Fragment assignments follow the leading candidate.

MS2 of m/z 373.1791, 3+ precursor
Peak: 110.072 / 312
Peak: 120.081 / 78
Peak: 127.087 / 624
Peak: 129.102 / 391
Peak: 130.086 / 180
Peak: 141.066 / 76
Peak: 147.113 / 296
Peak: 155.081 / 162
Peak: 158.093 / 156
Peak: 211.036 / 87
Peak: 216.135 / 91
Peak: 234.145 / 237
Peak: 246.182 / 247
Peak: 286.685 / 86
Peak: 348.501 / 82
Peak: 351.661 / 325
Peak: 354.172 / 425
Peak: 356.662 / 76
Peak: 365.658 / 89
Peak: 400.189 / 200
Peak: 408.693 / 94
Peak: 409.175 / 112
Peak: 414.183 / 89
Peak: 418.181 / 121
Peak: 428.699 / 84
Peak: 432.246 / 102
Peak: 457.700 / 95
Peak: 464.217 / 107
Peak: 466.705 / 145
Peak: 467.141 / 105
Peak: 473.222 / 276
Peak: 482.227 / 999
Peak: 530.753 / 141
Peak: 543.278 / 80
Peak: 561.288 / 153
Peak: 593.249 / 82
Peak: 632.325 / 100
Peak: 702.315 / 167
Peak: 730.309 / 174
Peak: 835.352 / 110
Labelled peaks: {"y1": 147.113, "y2": 234.145, "y6^2": 408.693, "y7^2": 482.227, "y8^2": 530.753, "y8^3": 354.172, "b2": 155.081, "y1-18": 129.102, "y1-17": 130.086, "y2-18": 216.135, "y7-18^2": 473.222, "a2": 127.087, "int(FREC(+57.02))": 593.249, "imm(H)": 110.072, "imm(F)": 120.081}
ID: GPFREC(+57.02)HSK
Assignment confidence: confident
Competing matches: none
Formula: C47H72N16O14S; Monoisotopic mass: 1116.5135 Da; Error: +1.8 ppm; Explained intensity: 58%; Backbone bonds with an ion: 5 of 8; From protein: IgGFc-binding protein (FCGBP, Q9Y6R7); Neutral mass: 1116.515 Da; Order taken from the database: R4-H7

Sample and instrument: This one is from Homo sapiens. Experimental condition: material: stimulated saliva; extract: LysC and trypsin digest; method: nano-LC C18 reversed phase, Q Exactive HF, top12 DDA HCD. Enzymatic digestion was performed using trypsin. The data were collected using HCD fragmentation.